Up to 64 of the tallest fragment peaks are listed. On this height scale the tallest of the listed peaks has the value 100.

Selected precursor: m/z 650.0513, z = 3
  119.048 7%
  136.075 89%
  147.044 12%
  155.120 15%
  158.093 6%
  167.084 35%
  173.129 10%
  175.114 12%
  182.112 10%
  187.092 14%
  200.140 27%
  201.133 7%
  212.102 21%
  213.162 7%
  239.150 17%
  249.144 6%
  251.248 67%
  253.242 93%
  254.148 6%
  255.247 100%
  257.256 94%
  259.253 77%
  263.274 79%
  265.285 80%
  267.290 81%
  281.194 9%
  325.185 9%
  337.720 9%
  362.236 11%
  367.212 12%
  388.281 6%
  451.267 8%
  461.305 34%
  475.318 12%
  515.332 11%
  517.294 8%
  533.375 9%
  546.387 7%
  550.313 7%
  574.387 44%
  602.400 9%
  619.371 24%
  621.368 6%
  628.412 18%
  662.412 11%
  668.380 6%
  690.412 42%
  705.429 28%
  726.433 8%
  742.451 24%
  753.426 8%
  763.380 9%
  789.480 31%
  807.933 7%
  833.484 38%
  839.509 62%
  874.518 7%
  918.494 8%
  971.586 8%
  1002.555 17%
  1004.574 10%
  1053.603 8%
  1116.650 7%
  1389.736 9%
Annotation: {"imm. Y": 136.075, "y1-NH3": 158.093, "internal-PNL": 325.185, "b1": 362.236, "b2": 461.305, "y4": 515.332, "a3": 546.387, "b3": 574.387, "y5": 628.412, "b4": 705.429, "y6": 742.451, "b6": 833.484, "y7": 839.509}
Top hit: (tmtpro)-GVLMAGLYPNLIQVR
How sure: high, 99%
Also possible: none close
PTMs: a TMTpro tag on the N-terminus; Formula: C83[13C]7H151N21[15N]2O22S; Calculated monoisotopic mass: 1947.1300 Da; Precursor error: +1.0 ppm; Backbone bonds with an ion: 9 of 14; Order not fixed by the main ion series: A5-G6, L7-Y8, I12-R15

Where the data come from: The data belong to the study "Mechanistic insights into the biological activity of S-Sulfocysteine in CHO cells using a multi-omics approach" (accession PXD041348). The sample was taken from Cricetulus griseus. Enzymatic digestion was performed using trypsin. MS instrument: timsTOF Pro.